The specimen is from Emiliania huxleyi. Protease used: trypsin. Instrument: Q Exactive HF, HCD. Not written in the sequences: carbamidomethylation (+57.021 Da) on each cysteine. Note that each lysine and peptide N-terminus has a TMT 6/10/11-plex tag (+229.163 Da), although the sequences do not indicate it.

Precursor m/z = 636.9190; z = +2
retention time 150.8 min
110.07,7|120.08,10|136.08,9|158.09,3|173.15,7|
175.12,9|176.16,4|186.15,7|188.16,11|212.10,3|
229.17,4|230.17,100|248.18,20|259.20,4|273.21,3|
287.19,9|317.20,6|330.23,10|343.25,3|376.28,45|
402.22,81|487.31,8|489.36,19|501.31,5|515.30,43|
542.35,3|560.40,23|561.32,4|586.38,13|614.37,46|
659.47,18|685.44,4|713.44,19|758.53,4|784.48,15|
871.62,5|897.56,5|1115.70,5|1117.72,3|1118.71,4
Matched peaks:
mz,ion
376.28,y_1+ +K
489.36,y_2+ +L
560.40,y_3+ +A
659.47,y_4+ +V
330.23,y_4++
758.53,y_5+ +V
871.62,y_6+ +L
287.19,b_1+ +G
402.22,b_2+ +D
515.30,b_3+ +L
614.37,b_4+ +V
713.44,b_5+ +V
784.48,b_6+ +A
897.56,b_7+ +L
259.20,a_1+
487.31,a_3+
586.38,a_4+
685.44,a_5+
230.17,whole tag
Suggested sequence: GDLVVALK
Probability: 99%
Formula: C53[13C]8H107N11[15N]2O15
Theoretical neutral mass: 1271.8219 Da
Error: +1.2 ppm
Bond coverage: 7 of 7
Precursor neutral mass: 1271.823 Da